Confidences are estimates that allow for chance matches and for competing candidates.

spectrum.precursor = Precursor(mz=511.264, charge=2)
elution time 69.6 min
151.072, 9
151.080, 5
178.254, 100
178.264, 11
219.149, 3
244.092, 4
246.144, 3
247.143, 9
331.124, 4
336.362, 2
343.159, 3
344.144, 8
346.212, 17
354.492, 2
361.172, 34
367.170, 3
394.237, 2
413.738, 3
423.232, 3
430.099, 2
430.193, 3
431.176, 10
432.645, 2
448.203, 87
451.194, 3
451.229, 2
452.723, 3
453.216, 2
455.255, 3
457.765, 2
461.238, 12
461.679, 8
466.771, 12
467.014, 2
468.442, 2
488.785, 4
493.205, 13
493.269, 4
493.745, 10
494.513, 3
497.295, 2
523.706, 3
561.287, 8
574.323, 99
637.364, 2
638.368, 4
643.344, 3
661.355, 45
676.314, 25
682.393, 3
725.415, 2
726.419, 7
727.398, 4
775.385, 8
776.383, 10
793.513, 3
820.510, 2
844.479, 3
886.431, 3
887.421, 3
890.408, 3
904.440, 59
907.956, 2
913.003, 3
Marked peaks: 219.149 a2+, 244.092 DQ internal, 246.144 y2+, 247.143 b2+, 331.124 SDQ internal, 343.159 y3-H2O+, 344.144 y3-NH3+, 346.212 b3+, 361.172 y3+, 430.193 y4-H2O+, 431.176 y4-NH3+, 448.203 y4+, 461.238 b4+, 561.287 y5+, 574.323 b5+, 643.344 b6-H2O+, 661.355 b6+, 676.314 y6+, 775.385 y7+, 776.383 b7+, 886.431 b8-H2O+, 887.421 b8-NH3+, 904.440 b8+
Proposed sequence: FVVDLSDQV
Estimated confidence: very strong
Next best: n/a
PTMs: none | Chemical formula: C46H72N10O16 | Explained intensity: 64% | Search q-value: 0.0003 | Source protein: 26S proteasome regulatory subunit 7 (PSMC2, P35998) | Protein positions: 121-129 | Stretches of unproven order: F1-V2

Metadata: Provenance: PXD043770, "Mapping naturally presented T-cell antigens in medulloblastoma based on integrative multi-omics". Source species: Homo sapiens. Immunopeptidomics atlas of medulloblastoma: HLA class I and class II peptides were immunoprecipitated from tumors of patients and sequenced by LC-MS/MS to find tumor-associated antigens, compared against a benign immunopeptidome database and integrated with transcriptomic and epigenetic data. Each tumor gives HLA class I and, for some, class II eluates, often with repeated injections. Sample details: material: brain tumor tissue; clinical group: medulloblastoma; extract: HLA class I immunoprecipitation (W6/32). Keep in mind that nobody digested this sample with a protease before measuring it. Data were collected with CID fragmentation on Orbitrap Fusion Lumos.